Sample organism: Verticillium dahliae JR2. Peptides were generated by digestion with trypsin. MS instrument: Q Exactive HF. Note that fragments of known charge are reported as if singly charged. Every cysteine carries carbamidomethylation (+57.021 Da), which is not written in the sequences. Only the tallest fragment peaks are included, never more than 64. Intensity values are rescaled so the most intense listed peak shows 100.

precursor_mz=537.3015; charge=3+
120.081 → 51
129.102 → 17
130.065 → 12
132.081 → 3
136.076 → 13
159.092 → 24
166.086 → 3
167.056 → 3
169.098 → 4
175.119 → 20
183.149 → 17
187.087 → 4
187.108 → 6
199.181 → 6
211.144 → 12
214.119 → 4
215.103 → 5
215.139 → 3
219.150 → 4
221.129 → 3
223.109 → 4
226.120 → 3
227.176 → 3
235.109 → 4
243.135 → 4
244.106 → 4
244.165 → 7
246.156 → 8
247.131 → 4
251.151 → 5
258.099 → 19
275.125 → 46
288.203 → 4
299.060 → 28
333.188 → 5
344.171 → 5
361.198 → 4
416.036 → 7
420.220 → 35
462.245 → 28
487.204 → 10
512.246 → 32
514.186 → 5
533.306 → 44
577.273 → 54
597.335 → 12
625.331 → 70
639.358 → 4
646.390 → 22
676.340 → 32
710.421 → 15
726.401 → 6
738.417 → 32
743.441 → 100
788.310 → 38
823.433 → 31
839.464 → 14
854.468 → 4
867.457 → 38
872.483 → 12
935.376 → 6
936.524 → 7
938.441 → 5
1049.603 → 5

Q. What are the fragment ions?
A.
* 175.119 = y(1) +R
* 246.156 = y(2) +A
* 333.188 = y(3) +S
* 420.220 = y(4) +S
* 533.306 = y(5) +L
* 646.390 = y(6) +L
* 743.441 = y(7) +P
* 872.483 = y(8) +E
* 512.246 = b(4)
* 625.331 = b(5) +L
* 738.417 = b(6) +I
* 867.457 = b(7) +E
* 639.358 = b(11)++
* 854.468 = y(8)-H2O
* 361.198 = b(6)-NH3++
* 597.335 = a(5)
* 710.421 = a(6)
* 839.464 = a(7)
* 183.149 = internal PL-CO
* 199.181 = internal LI-CO
* 211.144 = internal PL
* 215.139 = internal EL-CO
* 227.176 = internal LI
* 243.135 = internal EL

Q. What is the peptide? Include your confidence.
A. REPELIEPLLSSAR 99%

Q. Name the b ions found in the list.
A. b4, b5, b6, b7 and b11.

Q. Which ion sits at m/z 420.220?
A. m/z 420.220 is identified as y(4), representing the last 4 residues (SSAR), charge 1+.